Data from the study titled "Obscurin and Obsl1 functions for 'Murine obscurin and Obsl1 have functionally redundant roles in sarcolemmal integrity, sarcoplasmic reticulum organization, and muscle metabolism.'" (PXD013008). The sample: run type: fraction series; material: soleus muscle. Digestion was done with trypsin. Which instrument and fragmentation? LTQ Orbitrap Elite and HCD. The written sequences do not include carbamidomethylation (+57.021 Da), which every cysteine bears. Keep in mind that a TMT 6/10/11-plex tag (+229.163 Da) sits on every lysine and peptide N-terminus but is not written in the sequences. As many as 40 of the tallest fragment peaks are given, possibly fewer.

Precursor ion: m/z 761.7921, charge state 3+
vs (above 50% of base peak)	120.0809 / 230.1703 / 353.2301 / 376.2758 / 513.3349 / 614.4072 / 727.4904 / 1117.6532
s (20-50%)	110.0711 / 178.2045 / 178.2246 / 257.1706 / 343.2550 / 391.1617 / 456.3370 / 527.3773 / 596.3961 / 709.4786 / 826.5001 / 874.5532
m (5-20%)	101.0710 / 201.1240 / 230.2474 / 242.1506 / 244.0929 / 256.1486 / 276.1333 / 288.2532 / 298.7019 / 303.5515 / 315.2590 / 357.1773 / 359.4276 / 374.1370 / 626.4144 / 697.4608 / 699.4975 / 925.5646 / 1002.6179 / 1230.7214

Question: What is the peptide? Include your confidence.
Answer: LLASLFQDLQVEALHK 0.90

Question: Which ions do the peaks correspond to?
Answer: 101.0710 -> imm Q, 110.0711 -> imm H, 120.0809 -> imm F, 201.1240 -> int(SL), 230.1703 -> whole tag, 242.1506 -> int(LQ), 244.0929 -> int(QD), 257.1706 -> y2++, 276.1333 -> int(FQ), 315.2590 -> a1, 343.2550 -> b1, 357.1773 -> int(QDL), 376.2758 -> y1, 391.1617 -> int(FQD), 456.3370 -> b2, 513.3349 -> y2, 527.3773 -> b3, 596.3961 -> b4-H2O, 614.4072 -> b4, 626.4144 -> y3, 697.4608 -> y4, 699.4975 -> a5, 709.4786 -> b5-H2O, 727.4904 -> b5, 826.5001 -> y5, 874.5532 -> b6, 925.5646 -> y6, 1002.6179 -> b7, 1117.6532 -> b8, 1230.7214 -> b9

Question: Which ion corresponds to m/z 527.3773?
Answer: m/z 527.3773 is labelled b3, which refers to the first 3 residues (LLA), charge 1+.

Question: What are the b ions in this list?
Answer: b1, b2, b3, b4, b5, b6, b7, b8 and b9.